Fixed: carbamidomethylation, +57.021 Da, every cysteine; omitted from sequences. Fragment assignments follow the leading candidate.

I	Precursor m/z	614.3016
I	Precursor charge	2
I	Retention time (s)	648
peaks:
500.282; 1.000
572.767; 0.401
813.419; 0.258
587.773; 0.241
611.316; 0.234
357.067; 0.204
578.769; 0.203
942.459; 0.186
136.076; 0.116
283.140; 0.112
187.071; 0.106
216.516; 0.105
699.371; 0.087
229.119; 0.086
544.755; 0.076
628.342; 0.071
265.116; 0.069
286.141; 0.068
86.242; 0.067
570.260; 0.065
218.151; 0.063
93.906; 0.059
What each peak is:
y2+ +AK	218.151
y5+ +PGQ	500.282
y6+ +Q	628.342
y7+ +A	699.371
y8+ +N	813.419
y9+ +E	942.459
b2+ +AD	187.071
b3+ +V	286.141
y6-NH3+	611.316
y11-NH3++	570.260
int. VE	229.119
int. QPG	283.140
Peptide: ADVENAQPGQAK
Probability: 0.99
Modified residues: none
Calculated monoisotopic mass: 1226.5891 Da
Mass error: -0.4 ppm
Matched intensity: 60%
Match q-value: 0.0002
Stretches of unproven order: A1-D2, P8-Q10, A11-K12

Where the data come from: Bead-beating extraction, short SDS-PAGE band, reduction and alkylation, trypsin digestion; nanoLC on C18, 60 min gradient, Q Exactive HF data-dependent top20. Recorded for this sample: organism: biofilm bacterial community (Sphingomonas, Caulobacter, Acidovorax); material: biofilm scraped from pool wall; setting: storage pool for radioactive materials in a nuclear facility. Protease for the digest: trypsin. Measurements were performed with Q Exactive HF as the instrument.